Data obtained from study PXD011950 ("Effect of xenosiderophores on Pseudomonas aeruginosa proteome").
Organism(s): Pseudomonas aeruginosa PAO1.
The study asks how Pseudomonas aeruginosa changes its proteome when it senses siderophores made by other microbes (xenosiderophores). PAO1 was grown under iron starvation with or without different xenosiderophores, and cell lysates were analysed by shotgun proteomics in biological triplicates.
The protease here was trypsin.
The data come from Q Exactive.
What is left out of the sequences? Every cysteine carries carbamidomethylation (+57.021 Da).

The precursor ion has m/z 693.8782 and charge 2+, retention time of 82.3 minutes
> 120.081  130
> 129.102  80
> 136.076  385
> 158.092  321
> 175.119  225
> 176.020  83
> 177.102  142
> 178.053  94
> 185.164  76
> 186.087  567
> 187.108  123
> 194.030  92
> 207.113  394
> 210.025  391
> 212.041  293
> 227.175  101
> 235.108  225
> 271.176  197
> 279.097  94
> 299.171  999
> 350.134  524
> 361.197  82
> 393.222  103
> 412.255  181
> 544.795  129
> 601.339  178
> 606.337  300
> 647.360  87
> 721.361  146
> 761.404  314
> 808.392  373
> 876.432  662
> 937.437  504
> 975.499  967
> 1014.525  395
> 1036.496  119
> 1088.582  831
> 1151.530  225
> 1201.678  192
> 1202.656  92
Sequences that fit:
1. NALLVDNTGKWR - 0.99
Calculated mass: 1385.7415 Da
Mass error: +0.2 ppm
Explained intensity: 53%
Bonds covered: 8 of 11
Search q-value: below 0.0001
Species: Pseudomonas aeruginosa
Peaks accounted for:
158.092	a2
175.119	y1
186.087	b2
227.175	internal-LL
271.176	a3
299.171	b3
361.197	y2
412.255	b4
544.795	y9^2
601.339	y10^2
647.360	y5
761.404	y6
876.432	y7
975.499	y8
1088.582	y9
1201.678	y10
Apparently also in the isolation window: AYDVESDGGVAFR, 2+, precursor 693.32. Ions: b2 235.108, b3 350.134, y3 393.222, y6 606.337, y7 721.361, y8 808.392, y9 937.437, y11 1151.530